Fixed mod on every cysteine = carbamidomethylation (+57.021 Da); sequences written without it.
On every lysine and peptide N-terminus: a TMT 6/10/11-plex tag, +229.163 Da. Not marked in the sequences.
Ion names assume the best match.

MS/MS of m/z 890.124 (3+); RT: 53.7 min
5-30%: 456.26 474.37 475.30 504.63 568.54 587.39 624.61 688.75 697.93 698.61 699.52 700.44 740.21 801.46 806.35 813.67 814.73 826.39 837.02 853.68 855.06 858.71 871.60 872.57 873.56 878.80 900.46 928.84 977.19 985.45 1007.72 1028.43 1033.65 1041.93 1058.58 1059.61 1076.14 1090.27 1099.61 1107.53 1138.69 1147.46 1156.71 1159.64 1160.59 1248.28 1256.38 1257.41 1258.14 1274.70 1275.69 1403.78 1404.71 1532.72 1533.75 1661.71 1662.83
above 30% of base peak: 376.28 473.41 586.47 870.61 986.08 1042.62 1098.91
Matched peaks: {"y1": 376.28, "y2": 473.41, "y3": 586.47, "y4": 699.52, "y5": 813.67, "y6": 870.61, "y7": 1007.72, "y10(2+)": 697.93, "b6": 801.46, "b7": 872.57, "b9": 1058.58, "b10": 1159.64, "b11": 1274.70, "b12": 1403.78, "b13": 1532.72, "b14": 1661.71, "b16(2+)": 928.84, "b17(2+)": 985.45, "y6-17": 853.68, "b18(2+) or y17(2+)": 1041.93, "y18-18(2+) or b19-17(2+)": 1090.27, "b19(2+) or y18(2+)": 1098.91, "y2 isotope": 474.37, "y3 isotope": 587.39, "y4 isotope": 700.44, "y5 isotope": 814.73, "y6 isotope": 871.60, "b7 isotope": 873.56, "b9 isotope": 1059.61, "b13 isotope": 1533.75, "b14 isotope": 1662.83}
Putative peptide: QGGNTNASVTDEEEHGNILPK
ID confidence: confident, 99%
Modified residues: only the fixed ones; Calculated monoisotopic mass: 2667.3506 Da; Cleavages seen: 14 of 20; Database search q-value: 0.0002; From protein: WD repeat-containing protein 53 (WDR53, Q7Z5U6); Location: 298-318; Taxon: Homo sapiens

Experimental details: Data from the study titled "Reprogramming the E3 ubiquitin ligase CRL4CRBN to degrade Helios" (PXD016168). This one is from Homo sapiens. Recorded for this sample: run type: fraction series; strain: Jurkat; material: cells; health: T-cell acute lymphoblastic leukemia cell line; time: 4 hours; tmt channels: vehicle (DMSO) x3, ALV1 1 µM, ALV2 1 µM; fraction: 22. The protease used was trypsin. MS/MS on Orbitrap Fusion Lumos, fragmentation by CID. The fragment scans are low resolution (about ±0.5 m/z).